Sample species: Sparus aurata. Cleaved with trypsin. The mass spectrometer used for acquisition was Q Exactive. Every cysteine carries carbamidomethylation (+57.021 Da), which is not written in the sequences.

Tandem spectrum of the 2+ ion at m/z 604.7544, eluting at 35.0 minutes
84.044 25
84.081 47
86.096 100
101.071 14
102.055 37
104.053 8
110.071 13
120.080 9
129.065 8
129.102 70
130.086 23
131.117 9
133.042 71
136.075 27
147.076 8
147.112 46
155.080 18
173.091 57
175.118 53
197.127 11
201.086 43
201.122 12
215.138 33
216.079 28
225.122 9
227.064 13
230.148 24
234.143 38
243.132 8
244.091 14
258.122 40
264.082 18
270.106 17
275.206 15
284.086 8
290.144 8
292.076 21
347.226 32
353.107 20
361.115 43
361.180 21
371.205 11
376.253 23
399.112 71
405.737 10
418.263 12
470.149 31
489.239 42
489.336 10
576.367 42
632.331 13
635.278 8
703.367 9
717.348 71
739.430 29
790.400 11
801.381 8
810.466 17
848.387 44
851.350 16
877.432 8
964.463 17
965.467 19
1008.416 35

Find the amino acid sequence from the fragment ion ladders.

The precursor appears at m/z 604.7544 with charge 2+; its neutral mass is 1207.494 Da.

y ladder from the C-terminus, baseline water + proton = 19.018:
y1 175.118: +156.100 = R
y2 290.144: +115.026 = D
y3 361.180: +71.036 = A
y4 489.239: +128.059 = Q
y6 717.348: +228.109 = possibly D + L/I, or E + V, or M + P
y7 848.387: +131.039 = M
y8 1008.416: +160.029 = C(+57.02)
Delta (MH+ - last y): 200.09 = possibly A + E

b ladder from the N-terminus, baseline proton = 1.007:
b2 201.086: +200.079 = possibly A + E
b3 361.115: +160.029 = C(+57.02)

The steps fix <200.079>CM<228.109>QADR, where a mass stands for residues that they leave open.

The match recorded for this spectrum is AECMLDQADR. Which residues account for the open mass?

200.079 Da is AE, whose residues add up to 200.080.
228.109 Da is LD, whose residues add up to 228.111.
Total: 1207.496 Da calculated, 1207.494 Da from the precursor.

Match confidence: almost certain, 99%
Ion assignments: 84.04: imm(E-H2O), 86.10: imm(L/I), 101.07: imm(Q), 102.06: imm(E), 104.05: imm(M), 133.04: imm(C(cam)), 173.09: a2, 175.12: y1, 201.09: b2, 290.14: y2, 361.12: b3, 361.18: y3, 489.24: y4, 717.35: y6, 848.39: y7, 1008.42: y8